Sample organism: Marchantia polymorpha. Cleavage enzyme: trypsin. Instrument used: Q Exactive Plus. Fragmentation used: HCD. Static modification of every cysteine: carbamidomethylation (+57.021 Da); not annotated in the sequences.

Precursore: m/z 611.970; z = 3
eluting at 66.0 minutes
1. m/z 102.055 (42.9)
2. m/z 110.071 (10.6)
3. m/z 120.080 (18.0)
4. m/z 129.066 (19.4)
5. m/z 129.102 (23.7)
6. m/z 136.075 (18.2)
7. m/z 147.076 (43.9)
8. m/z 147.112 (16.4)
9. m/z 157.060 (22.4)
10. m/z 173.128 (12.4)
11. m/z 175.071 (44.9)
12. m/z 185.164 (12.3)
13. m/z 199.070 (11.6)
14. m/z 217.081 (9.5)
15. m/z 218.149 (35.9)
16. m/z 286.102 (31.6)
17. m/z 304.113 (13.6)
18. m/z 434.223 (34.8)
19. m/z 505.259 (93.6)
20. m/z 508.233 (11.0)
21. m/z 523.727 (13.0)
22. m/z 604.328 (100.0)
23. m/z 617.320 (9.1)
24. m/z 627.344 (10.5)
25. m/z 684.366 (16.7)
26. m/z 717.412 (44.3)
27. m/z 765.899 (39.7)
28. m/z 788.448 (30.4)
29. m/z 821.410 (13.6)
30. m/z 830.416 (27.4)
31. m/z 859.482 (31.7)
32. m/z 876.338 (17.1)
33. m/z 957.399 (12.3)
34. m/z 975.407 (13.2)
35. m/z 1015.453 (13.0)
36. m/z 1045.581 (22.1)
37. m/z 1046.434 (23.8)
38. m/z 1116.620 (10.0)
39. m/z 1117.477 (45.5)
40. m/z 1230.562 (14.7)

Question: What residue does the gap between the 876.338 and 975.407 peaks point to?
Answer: The spacing of 99.069 matches valine (V), whose residue mass is 99.068.

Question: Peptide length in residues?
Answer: Its length is 19 residues.

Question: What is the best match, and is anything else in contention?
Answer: SSEYGGHASVAALVASEAK
Certainty: 0.99

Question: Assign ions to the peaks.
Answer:
| m/z | ion |
|---|---|
| 147.112 | y1 |
| 218.149 | y2 |
| 434.223 | y4 |
| 505.259 | y5 |
| 604.328 | y6 |
| 717.412 | y7 |
| 788.448 | y8 |
| 859.482 | y9 |
| 1045.581 | y11 |
| 1116.620 | y12 |
| 627.344 | y13²⁺ |
| 684.366 | y15²⁺ |
| 765.899 | y16²⁺ |
| 830.416 | y17²⁺ |
| 175.071 | b2 |
| 304.113 | b3 |
| 876.338 | b9 |
| 975.407 | b10 |
| 523.727 | b11²⁺ |
| 1117.477 | b12 |
| 1230.562 | b13 |
| 129.102 | y1-H2O |
| 821.410 | y17-H2O²⁺ |
| 157.060 | b2-H2O |
| 286.102 | b3-H2O |
| 957.399 | b10-H2O |
| 147.076 | a2 |
| 199.070 | int(SE-H2O) |
| 217.081 | int(SE) |
| 102.055 | imm E |
| 110.071 | imm H |
| 136.075 | imm Y |

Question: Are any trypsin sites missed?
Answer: No.